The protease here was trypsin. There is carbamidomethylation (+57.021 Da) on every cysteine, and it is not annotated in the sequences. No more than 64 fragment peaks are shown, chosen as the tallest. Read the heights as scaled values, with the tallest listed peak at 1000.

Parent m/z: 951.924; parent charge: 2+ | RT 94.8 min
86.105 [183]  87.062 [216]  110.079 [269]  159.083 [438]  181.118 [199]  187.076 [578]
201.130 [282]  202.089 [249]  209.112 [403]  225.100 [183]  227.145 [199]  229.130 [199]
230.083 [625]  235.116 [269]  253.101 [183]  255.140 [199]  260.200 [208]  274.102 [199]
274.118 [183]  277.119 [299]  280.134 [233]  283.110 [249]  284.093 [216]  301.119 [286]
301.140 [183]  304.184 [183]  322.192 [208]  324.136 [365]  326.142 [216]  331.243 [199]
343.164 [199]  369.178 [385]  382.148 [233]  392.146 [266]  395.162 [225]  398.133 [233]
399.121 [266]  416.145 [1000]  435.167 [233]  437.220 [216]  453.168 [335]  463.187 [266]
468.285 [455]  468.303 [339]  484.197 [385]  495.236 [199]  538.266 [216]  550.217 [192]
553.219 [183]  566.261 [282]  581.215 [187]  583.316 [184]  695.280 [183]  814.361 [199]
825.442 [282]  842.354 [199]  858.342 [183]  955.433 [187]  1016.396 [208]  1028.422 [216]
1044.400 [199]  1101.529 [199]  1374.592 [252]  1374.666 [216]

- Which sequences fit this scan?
  1) DANDLSADFELEDHAIK - 99%

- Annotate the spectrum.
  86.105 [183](none)  87.062 [216](none)  110.079 [269](none)  159.083 [438](a2)  181.118 [199](none)  187.076 [578](b2)
201.130 [282](none)  202.089 [249](none)  209.112 [403](none)  225.100 [183](none)  227.145 [199](none)  229.130 [199](none)
230.083 [625](none)  235.116 [269](none)  253.101 [183](none)  255.140 [199](none)  260.200 [208](y2)  274.102 [199](internal SAD)
274.118 [183](none)  277.119 [299](none)  280.134 [233](none)  283.110 [249](b3-H2O)  284.093 [216](b3-NH3)  301.119 [286](b3)
301.140 [183](none)  304.184 [183](none)  322.192 [208](internal HAI)  324.136 [365](internal DHA)  326.142 [216](none)  331.243 [199](y3)
343.164 [199](internal NDL)  369.178 [385](none)  382.148 [233](none)  392.146 [266](internal DFE)  395.162 [225](none)  398.133 [233](b4-H2O)
399.121 [266](b4-NH3)  416.145 [1000](b4)  435.167 [233](none)  437.220 [216](internal DHAI)  453.168 [335](none)  463.187 [266](internal ADFE)
468.285 [455](y4)  468.303 [339](none)  484.197 [385](none)  495.236 [199](none)  538.266 [216](none)  550.217 [192](none)
553.219 [183](none)  566.261 [282](none)  581.215 [187](none)  583.316 [184](y5)  695.280 [183](none)  814.361 [199](none)
825.442 [282](y7)  842.354 [199](none)  858.342 [183](none)  955.433 [187](none)  1016.396 [208](none)  1028.422 [216](none)
1044.400 [199](none)  1101.529 [199](y9)  1374.592 [252](none)  1374.666 [216](y12)

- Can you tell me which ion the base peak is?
  That's b4 at m/z 416.145, in other words the first 4 residues (DAND), charge 1+.